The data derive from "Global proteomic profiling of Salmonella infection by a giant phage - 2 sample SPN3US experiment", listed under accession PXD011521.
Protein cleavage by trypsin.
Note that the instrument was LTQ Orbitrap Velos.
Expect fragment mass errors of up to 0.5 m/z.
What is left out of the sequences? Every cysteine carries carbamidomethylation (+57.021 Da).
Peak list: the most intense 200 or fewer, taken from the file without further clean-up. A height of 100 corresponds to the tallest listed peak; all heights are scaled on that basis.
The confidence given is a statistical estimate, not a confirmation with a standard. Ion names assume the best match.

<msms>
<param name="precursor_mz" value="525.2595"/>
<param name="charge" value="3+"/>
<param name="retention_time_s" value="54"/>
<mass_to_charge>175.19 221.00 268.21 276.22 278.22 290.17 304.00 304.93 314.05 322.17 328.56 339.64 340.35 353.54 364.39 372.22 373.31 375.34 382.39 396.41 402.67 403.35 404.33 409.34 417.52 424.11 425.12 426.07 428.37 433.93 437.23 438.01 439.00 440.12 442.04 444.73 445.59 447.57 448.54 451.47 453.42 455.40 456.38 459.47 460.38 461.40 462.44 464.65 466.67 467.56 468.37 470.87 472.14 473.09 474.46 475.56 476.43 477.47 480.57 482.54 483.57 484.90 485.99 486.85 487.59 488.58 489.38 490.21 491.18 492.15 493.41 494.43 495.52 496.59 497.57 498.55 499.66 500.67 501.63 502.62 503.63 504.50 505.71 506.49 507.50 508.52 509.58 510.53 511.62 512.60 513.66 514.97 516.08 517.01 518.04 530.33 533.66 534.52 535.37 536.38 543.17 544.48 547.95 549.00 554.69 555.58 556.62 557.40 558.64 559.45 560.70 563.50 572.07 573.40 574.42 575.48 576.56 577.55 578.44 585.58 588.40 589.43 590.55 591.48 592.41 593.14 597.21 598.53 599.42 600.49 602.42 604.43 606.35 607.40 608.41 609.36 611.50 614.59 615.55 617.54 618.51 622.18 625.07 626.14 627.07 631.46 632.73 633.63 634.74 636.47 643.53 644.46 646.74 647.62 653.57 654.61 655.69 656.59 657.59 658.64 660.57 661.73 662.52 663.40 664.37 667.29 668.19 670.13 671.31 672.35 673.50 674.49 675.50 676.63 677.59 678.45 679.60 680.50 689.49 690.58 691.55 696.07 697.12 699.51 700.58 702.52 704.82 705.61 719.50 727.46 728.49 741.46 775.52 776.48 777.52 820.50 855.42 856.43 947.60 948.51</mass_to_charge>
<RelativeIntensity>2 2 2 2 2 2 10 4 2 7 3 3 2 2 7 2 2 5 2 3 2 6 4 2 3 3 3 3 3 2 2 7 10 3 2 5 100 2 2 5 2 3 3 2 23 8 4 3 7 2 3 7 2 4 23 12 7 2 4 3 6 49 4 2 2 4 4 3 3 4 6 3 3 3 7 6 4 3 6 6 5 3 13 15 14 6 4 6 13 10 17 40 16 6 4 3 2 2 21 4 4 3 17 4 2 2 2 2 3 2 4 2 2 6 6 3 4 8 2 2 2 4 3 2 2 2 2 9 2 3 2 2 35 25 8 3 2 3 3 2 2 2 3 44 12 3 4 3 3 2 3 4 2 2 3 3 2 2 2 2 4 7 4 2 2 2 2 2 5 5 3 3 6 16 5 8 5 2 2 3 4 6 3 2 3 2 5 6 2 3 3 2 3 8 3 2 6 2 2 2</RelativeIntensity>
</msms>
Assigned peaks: 175.19 = y1, 304.00 = y5++, 484.90 = b9++, 535.37 = y4, 536.38 = y4 13C, 606.35 = y5, 626.14 = b6, 627.07 = b6 13C, 855.42 = b8, 856.43 = b8 13C, 948.51 = y8
Top candidate: QLNQAADNLACSLR, 0.90
Modified residues: only the fixed ones
Calculated mass: 1572.7678 Da
Share of listed intensity explained: 16%
Cleavages seen: 5 of 13
Measured neutral mass: 1572.757 Da
Residues whose order the peaks leave open: Q1-A6, D7-N8, C11-L13